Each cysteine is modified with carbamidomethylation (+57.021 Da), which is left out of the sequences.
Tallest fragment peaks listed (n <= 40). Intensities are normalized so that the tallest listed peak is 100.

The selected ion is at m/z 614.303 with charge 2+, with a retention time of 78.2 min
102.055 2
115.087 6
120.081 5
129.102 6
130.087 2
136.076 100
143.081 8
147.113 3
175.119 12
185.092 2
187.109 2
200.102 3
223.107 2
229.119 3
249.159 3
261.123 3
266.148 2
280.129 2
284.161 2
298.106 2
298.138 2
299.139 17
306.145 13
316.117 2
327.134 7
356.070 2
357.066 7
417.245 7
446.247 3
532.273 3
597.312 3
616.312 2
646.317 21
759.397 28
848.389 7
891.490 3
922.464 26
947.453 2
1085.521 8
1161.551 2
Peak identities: 102.055 Imm-E, 115.087 a2, 136.076 Imm-Y, 143.081 b2, 175.119 y1, 229.119 int DL, 299.139 int YY-CO, 306.145 b3, 327.134 int YY, 417.245 y3, 532.273 y4, 646.317 y5, 759.397 y6, 922.464 y7, 1085.521 y8
Top candidate: AAYYLNDLER
Confidence: 0.99
Lower-ranked matches: none in contention
Elemental formula: C55H82N14O18
Calculated monoisotopic mass: 1226.5932 Da
Intensity explained: 77%
Neutral mass: 1226.591 Da

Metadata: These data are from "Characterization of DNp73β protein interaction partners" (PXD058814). organism=Homo sapiens. Conditions of this sample: strain: Saos-2; material: cells; genotype: adenoviral overexpression of DNp73beta; extract: co-immunoprecipitate. For digestion, trypsin was used. Instrument and fragmentation method: Q Exactive HF, HCD.